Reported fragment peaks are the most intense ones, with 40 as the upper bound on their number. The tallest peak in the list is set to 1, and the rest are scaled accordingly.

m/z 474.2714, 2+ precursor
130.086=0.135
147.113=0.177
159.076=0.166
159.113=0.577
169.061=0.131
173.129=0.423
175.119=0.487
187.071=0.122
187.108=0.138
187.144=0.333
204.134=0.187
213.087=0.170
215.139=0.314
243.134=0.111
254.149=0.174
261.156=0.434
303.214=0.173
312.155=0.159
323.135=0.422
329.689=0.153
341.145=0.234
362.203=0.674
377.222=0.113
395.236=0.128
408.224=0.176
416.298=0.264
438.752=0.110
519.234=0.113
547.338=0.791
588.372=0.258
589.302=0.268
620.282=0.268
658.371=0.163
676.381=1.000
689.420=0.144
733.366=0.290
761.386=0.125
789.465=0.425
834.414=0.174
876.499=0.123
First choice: ASLEMLKR
Estimated confidence: 99%
Alternative assignments: -
PTMs: none; Error: +1.3 ppm; Share of listed intensity explained: 38%; Backbone bonds with an ion: 7 of 7; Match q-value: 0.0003; Precursor neutral mass: 946.528 Da; Stretches of unproven order: none
Ion assignments: 159.076 [b2], 175.119 [y1], 254.149 [b3-H2O], 303.214 [y2], 329.689 [y5-H2O++], 395.236 [y6++], 416.298 [y3], 438.752 [y7++], 547.338 [y4], 658.371 [y5-H2O], 676.381 [y5], 789.465 [y6], 876.499 [y7]

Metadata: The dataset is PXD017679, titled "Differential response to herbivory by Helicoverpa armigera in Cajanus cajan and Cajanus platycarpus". Sample: Cajanus cajan. Experimental condition: material: leaf. The digesting enzyme was trypsin. The experiment used Q Exactive HF as its mass spectrometer.